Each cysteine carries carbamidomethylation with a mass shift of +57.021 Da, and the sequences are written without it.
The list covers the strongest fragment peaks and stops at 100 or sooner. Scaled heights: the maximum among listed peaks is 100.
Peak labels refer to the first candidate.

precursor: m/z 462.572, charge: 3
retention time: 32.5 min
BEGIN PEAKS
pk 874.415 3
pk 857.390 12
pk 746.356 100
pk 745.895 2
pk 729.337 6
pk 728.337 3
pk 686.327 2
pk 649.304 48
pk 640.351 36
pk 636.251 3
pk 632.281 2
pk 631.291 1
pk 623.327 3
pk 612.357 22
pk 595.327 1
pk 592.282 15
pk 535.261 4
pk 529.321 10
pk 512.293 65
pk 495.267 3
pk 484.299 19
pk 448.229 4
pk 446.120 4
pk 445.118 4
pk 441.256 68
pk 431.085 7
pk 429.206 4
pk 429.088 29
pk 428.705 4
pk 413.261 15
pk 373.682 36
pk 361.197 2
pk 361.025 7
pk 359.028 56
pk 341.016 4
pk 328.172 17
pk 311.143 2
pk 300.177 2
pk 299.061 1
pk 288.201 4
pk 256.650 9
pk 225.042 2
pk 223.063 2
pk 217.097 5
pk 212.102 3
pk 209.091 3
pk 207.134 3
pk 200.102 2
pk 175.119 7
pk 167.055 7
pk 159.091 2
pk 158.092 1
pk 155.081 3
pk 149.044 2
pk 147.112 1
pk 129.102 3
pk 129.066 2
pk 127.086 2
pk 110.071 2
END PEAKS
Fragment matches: 127.086 (internal PG-CO); 155.081 (internal PG); 158.092 (y_1-NH3); 159.091 (W immonium); 175.119 (y_1); 200.102 (internal AQ); 212.102 (internal PGG); 256.650 (b_5++); 300.177 (a_3); 311.143 (b_3-NH3); 328.172 (b_3); 361.197 (y_2); 373.682 (y_7++); 413.261 (a_4); 428.705 (y_8-H2O++); 429.206 (y_8-H2O++ M+1); 441.256 (b_4); 448.229 (y_3); 484.299 (a_5); 495.267 (b_5-NH3); 512.293 (b_5); 535.261 (y_4); 592.282 (y_5); 612.357 (a_6); 623.327 (b_6-NH3); 631.291 (y_6-H2O); 632.281 (y_6-NH3); 640.351 (b_6); 649.304 (y_6); 729.337 (y_7-NH3); 746.356 (y_7); 857.390 (y_8-NH3); 874.415 (y_8)
Plausible peptides:
1) RGNLAQPGGSSWR (prob. 99%)
Modifications: none
Elemental formula: C58H92N22O18
Explained intensity: 75%
Source protein: Zinc transporter ZIP11 (SLC39A11, Q8N1S5)
Residues: 180-192
Protein's organism: Homo sapiens
Precursor neutral mass: 1384.694 Da
Order taken from the database: R1-N3

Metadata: Species of origin: Homo sapiens. Precursor fragmentation: HCD.